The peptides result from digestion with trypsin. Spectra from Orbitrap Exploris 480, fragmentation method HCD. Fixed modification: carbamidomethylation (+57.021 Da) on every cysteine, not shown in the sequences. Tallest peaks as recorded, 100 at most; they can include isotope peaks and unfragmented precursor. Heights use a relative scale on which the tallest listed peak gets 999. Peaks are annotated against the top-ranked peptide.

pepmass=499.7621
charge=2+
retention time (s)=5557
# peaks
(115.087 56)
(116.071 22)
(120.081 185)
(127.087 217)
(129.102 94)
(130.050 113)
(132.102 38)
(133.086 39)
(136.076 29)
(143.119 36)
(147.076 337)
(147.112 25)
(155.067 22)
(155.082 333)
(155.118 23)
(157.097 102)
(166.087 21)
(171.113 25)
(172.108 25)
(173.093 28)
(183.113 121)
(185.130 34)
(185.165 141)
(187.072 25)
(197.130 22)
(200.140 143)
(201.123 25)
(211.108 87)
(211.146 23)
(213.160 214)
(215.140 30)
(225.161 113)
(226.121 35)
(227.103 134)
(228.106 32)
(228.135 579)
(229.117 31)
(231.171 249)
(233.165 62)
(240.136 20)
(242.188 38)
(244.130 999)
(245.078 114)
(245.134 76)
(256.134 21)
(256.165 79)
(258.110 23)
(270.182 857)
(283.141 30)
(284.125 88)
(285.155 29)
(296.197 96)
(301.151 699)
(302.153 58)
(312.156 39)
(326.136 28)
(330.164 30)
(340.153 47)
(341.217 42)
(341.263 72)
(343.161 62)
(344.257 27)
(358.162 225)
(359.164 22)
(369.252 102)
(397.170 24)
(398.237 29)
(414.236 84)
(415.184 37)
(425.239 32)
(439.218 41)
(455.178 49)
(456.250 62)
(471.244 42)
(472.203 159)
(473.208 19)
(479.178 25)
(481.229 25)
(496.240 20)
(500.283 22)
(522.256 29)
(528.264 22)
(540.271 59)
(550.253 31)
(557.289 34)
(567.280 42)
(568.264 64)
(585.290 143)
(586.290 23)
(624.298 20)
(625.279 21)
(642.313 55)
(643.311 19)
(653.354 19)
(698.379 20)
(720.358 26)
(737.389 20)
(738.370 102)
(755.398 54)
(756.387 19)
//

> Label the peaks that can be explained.
147.076 -> y1 +Q, 244.130 -> y2 +P, 301.151 -> y3 +G, 414.236 -> y4 +I, 228.135 -> b2 +LN, 341.217 -> b3 +I, 456.250 -> b4 +D, 585.290 -> b5 +E, 698.379 -> b6 +I, 755.398 -> b7 +G, 130.050 -> y1-NH3, 226.121 -> y2-H2O, 227.103 -> y2-NH3, 283.141 -> y3-H2O, 284.125 -> y3-NH3, 211.108 -> b2-NH3, 439.218 -> b4-NH3, 567.280 -> b5-H2O, 568.264 -> b5-NH3, 737.389 -> b7-H2O, 738.370 -> b7-NH3, 200.140 -> a2, 127.087 -> int GP-CO, 143.119 -> int IG-CO, 155.082 -> int GP, 171.113 -> int IG, 201.123 -> int ID-CO, 229.117 -> int ID, 245.078 -> int DE, 340.153 -> int IDE-H2O, 343.161 -> int NID, 358.162 -> int IDE, 415.184 -> int DEIG, 471.244 -> int IDEI, 472.203 -> int NIDE, 228.106 -> y2-NH3 13C, 245.134 -> y2 13C, 302.153 -> y3 13C, 359.164 -> int IDE 13C, 473.208 -> int NIDE 13C, 586.290 -> b5 13C

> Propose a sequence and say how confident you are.
LNIDEIGPQ [99%]

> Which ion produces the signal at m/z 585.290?
It is b5 at m/z 585.290: the first 5 residues (LNIDE), charge 1+.